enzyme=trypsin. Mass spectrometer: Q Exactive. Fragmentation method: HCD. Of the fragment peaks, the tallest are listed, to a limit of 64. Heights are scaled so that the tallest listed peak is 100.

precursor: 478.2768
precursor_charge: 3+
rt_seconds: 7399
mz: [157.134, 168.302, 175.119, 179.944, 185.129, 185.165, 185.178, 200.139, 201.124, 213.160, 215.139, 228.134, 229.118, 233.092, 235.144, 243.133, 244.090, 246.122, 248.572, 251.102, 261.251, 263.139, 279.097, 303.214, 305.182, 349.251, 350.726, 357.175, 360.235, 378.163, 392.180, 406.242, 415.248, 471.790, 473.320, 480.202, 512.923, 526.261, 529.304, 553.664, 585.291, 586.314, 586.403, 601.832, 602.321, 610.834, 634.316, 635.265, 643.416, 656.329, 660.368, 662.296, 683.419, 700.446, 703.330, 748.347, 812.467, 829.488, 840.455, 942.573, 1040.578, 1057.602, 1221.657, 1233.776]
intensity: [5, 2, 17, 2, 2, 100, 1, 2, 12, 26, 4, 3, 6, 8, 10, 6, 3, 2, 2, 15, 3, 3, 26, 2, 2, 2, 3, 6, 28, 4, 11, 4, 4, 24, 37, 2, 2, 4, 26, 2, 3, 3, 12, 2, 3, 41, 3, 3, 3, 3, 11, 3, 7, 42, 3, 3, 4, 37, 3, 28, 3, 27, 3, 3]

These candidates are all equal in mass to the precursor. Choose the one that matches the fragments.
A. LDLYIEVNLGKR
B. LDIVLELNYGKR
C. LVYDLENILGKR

C: LVYDLENILGKR.

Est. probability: 0.99
Interpreted peaks:
  175.119 y1
  185.165 a2
  200.139 int. NI-CO
  201.124 int. DL-CO
  213.160 b2
  215.139 int. LE-CO
  228.134 int. NI
  229.118 int. DL
  235.144 int. VY-CO
  243.133 int. LE
  244.090 int. EN
  251.102 int. YD-CO
  263.139 int. VY
  279.097 int. YD
  303.214 y2
  350.726 y6++
  357.175 int. LEN
  360.235 y3
  378.163 int. VYD
  392.180 int. YDL
  406.242 y7-H2O++
  415.248 y7++
  471.790 y8++
  473.320 y4
  529.304 y9++
  586.403 y5
  601.832 y10-H2O++
  602.321 y10-NH3++
  610.834 y10++
  660.368 y11++
  683.419 y6-NH3
  700.446 y6
  812.467 y7-NH3
  829.488 y7
  942.573 y8
  1040.578 y9-NH3
  1057.602 y9